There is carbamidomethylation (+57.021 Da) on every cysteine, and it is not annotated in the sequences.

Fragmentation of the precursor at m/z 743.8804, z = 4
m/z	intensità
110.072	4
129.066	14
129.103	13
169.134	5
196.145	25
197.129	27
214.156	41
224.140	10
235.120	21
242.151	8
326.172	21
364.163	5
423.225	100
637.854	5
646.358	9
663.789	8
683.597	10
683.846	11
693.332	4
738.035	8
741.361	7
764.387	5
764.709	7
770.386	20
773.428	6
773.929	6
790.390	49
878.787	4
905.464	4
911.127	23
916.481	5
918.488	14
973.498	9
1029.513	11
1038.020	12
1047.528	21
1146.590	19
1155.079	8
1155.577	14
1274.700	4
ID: QIPPLDPHENGNN(deam)GTIKVEKPTMQASR (0.75) / QIPPLDPHEN(deam)GNNGTIKVEKPTMQASR (0.10) / QIPPLDPHENGN(deam)NGTIKVEKPTMQASR (0.10)
Annotated peaks, taking the likeliest candidate:
110.07,immonium H
214.16,a2
224.14,b2-H2O
235.12,int. PH
242.15,b2
326.17,int. PLD
364.16,int. PHE
423.23,int. PPLD
637.85,y11++
646.36,b6-H2O
683.60,y25++++
683.85,y25++++ 13C
693.33,y6
738.04,y20+++
770.39,y21+++
773.43,y14++
773.93,y14++ 13C
790.39,y7
878.79,y24+++
911.13,y25+++
916.48,y17++
918.49,y8
973.50,y18++
1029.51,y9-H2O
1038.02,y19++
1047.53,y9
1146.59,y10
1155.08,y21++
1155.58,y21++ 13C
1274.70,y11

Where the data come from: Sample source (organism): Homo sapiens. Enzymatic digestion was performed using trypsin. Fragment ions were generated by HCD.